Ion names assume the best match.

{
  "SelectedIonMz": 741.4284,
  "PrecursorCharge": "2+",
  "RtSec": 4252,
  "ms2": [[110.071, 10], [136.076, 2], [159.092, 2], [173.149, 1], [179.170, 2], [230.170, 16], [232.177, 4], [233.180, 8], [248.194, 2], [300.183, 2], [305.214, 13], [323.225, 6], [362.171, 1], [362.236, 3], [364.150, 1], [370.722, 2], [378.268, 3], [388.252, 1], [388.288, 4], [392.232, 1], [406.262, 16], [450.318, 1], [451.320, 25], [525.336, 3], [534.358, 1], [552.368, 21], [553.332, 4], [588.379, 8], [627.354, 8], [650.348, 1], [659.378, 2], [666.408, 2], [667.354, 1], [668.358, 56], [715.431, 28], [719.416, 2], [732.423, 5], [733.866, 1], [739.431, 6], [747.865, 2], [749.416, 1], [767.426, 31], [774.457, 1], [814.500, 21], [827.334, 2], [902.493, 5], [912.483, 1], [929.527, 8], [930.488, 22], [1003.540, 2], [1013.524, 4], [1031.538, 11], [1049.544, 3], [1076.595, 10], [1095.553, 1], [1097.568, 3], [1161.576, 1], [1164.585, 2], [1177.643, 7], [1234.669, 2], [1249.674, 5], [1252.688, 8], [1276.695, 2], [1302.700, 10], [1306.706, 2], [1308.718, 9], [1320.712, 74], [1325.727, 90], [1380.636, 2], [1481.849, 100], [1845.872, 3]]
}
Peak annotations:
1481.849  p
668.358  b3
767.426  b4
715.431  y3
451.320  y1
930.488  b5
552.368  y2
814.500  y4
406.262  b1
305.214  tag ion
1031.538  b6
1076.595  y6
929.527  y5
739.431  a4
902.493  a5
732.423  p-18(2+)
553.332  b2
1013.524  b6-18
525.336  a2
378.268  a1
1003.540  a6
136.076  imm. Y
912.483  b5-18
534.358  y2-18
650.348  b3-18
362.171  int. FDV
749.416  b4-18
Matches: {"(+304.21)-TFDVYTK(+304.21)": 0.99}
Monoisotopic mass: 1480.8423 Da; Explained intensity: 56%; Bonds covered: 6 of 6; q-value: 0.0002; Protein: Protein SCAI (Scai, A0A8I6GB80); Location: 95-101; Protein's organism: Rattus norvegicus; Precursor neutral mass: 1480.842 Da; Residues whose order the peaks leave open: none

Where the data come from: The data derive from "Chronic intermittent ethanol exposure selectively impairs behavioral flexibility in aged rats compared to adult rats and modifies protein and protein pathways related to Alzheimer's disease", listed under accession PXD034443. Sample: Rattus norvegicus. Sample details: material: hippocampus; time: young adult (8 weeks old at start); tmt mix: ethanol gavage and water gavage rats; fraction: 8. Protease: trypsin. Instrument | Q Exactive HF.